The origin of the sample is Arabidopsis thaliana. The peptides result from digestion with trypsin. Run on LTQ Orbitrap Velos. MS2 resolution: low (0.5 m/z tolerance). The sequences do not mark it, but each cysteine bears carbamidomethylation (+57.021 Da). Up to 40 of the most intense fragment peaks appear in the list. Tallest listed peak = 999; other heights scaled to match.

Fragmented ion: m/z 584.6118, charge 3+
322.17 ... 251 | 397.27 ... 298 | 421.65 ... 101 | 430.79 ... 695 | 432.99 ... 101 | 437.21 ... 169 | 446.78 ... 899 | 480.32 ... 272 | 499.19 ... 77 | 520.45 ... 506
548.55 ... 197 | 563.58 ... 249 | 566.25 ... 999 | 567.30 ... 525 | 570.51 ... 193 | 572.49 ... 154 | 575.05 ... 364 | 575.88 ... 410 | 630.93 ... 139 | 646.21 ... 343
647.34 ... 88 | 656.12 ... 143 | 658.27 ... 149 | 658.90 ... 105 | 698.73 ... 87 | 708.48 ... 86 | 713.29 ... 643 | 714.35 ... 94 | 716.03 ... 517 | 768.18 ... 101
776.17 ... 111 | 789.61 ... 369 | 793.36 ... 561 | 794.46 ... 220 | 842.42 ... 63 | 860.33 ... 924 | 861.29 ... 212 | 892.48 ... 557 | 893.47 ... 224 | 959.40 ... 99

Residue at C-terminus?
Arginine (R)

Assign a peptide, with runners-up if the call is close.
1. RPSSAFFVFM[Oxidation]EDFR: very strong

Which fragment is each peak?
y2 (322.17); y3 (437.21); y4 (566.25); y5 (713.29); y6 (860.33); y6++ (430.79); y7 (959.40); y7++ (480.32); b5 (499.19); b6 (646.21); b7 (793.36); b7++ (397.27); b8 (892.48); b8++ (446.78); b9++ (520.45); b11++ (658.27); b12++ (716.03); b13++ (789.61); y6-H2O (842.42); b6 iso1 (647.34); y5 iso1 (714.35); b7 iso1 (794.46); y6 iso1 (861.29); b8 iso1 (893.47)

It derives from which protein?
High mobility group B protein 3 (HMGB3, P93047), residues 37 to 50 (other genes whose proteins hold it: 1).

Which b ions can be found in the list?
b5, b6, b7, b8, b9, b11, b12 and b13.

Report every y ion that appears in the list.
y2, y3, y4, y5, y6 and y7.

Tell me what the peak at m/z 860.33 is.
That peak, m/z 860.33, is y6: the last 6 residues (FMEDFR), charge 1+.